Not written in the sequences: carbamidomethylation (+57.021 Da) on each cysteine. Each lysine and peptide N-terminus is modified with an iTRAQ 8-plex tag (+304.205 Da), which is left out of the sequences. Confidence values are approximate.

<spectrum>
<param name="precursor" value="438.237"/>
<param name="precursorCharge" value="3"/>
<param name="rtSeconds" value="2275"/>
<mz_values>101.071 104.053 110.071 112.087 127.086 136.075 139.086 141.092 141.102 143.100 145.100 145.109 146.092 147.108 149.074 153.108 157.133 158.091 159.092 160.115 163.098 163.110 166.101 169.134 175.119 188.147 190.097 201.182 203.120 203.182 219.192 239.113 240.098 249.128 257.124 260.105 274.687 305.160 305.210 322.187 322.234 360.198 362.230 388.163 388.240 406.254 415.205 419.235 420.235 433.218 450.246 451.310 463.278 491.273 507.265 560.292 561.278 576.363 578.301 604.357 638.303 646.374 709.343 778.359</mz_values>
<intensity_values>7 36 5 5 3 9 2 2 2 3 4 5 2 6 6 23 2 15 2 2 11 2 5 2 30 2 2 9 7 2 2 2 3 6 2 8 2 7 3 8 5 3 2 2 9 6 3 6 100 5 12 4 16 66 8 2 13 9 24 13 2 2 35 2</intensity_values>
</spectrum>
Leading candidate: DAIMQQFR [0.99]
Elemental formula: C50[13C]7H93N16[15N]O16S
Bonds covered: 7 of 7
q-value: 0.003
Residues the ladder does not order: none
Annotated peaks: Q immonium at 101.071, M immonium at 104.053, R-NH3 immonium at 112.087, y1-NH3 at 158.091, y1 at 175.119, internal QQ at 257.124, internal MQ at 260.105, y2-NH3 at 305.160, whole tag at 305.210, y2 at 322.187, internal MQQ at 388.163, b1 at 420.235, y3-NH3 at 433.218, y3 at 450.246, a2 at 463.278, b2 at 491.273, y4-H2O at 560.292, y4-NH3 at 561.278, a3 at 576.363, y4 at 578.301, b3 at 604.357, y5 at 709.343

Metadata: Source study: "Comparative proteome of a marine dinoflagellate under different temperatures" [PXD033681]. The sample is from Prorocentrum donghaiense. The study asks how temperature changes the proteome of the marine dinoflagellate Prorocentrum donghaiense. Cultures were acclimated semi-continuously at 19, 22, 25 and 28 °C, and two biological replicates per temperature were combined in one iTRAQ 8-plex set that was fractionated before LC-MS/MS. Sample details: material: cells; medium: K medium in filtered seawater (30 psu); itraq mix: 19, 22, 25 and 28 °C, two biological replicates each. Digestion was done with trypsin. Spectra were acquired by HCD fragmentation; the instrument was Q Exactive.